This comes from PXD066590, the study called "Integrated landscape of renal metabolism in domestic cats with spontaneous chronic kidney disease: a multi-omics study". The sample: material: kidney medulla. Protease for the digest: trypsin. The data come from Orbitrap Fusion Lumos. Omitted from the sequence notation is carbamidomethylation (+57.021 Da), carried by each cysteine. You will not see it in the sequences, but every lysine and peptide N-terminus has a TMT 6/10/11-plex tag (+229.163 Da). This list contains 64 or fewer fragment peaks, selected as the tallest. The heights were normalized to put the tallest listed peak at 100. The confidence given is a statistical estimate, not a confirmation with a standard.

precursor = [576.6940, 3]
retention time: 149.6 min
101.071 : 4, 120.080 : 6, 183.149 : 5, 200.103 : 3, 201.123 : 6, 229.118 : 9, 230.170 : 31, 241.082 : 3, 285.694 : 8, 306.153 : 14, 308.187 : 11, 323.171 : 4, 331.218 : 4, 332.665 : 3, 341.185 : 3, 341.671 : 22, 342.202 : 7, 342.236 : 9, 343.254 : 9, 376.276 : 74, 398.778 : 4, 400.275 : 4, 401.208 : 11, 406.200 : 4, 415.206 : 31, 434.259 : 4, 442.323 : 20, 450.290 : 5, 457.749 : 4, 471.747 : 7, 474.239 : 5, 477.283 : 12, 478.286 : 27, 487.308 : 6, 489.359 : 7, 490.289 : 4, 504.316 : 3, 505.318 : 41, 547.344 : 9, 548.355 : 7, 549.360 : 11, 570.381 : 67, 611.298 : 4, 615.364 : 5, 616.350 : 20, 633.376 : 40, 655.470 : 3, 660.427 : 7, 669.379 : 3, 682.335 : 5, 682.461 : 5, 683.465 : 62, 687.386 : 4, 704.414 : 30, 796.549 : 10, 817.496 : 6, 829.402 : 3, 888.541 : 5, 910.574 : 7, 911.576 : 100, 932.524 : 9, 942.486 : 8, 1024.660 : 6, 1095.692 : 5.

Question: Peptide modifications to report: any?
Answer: None.

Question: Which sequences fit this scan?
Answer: LVQLLDLAQEK
Est. probability: 0.99

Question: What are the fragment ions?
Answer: 911.576: b6, 376.276: y1, 570.381: b3, 683.465: b4, 505.318: y2, 633.376: y3, 230.170: tag ion, 704.414: y4, 616.350: y3-NH3, 442.323: b2, 308.187: y3-H2O(2+), 796.549: b5, 932.524: y6, 229.118: internal-LD, 343.254: b1, 342.202: internal-LLD, 487.308: y2-H2O, 201.123: internal-LD-CO, 817.496: y5, 1024.660: b7, 1095.692: b8, 615.364: y3-H2O, 687.386: y4-NH3, 101.071: imm. Q, 200.103: internal-AQ, 655.470: a4

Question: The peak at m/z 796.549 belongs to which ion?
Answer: Ion: b5. m/z: 796.549. Corresponds to the first 5 residues (LVQLL), charge 1+.

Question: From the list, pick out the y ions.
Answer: y1, y2, y3, y4, y5 and y6.

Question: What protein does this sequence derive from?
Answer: Periplakin (PPL, A0ABI7WEE3), residues 615 to 625.